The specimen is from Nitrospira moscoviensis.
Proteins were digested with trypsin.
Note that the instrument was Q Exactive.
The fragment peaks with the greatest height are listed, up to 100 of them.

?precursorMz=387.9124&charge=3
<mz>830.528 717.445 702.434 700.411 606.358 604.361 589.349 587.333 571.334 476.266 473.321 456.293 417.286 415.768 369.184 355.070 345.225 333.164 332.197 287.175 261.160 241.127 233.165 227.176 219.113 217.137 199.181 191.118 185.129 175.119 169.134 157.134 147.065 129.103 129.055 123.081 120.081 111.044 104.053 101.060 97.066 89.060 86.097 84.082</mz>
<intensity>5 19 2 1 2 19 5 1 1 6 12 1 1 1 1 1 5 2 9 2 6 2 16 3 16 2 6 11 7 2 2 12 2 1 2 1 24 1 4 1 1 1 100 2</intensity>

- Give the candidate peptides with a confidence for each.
  #1 IAFIIMGLRK (near certain, 99%)

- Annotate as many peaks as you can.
  y4 (473.321), y5 (604.361), y6 (717.445), y7 (830.528), y7^2 (415.768), b2 (185.129), b3 (332.197), y1-H2O (129.103), y4-NH3 (456.293), y5-NH3 (587.333), a2 (157.134), internal-AF-CO (191.118), internal-II-CO (199.181), internal-AF (219.113), internal-II (227.176), internal-FI-CO (233.165), internal-FI (261.160), immonium K-NH3 (84.082), immonium L/I (86.097), immonium M (104.053), immonium F (120.081)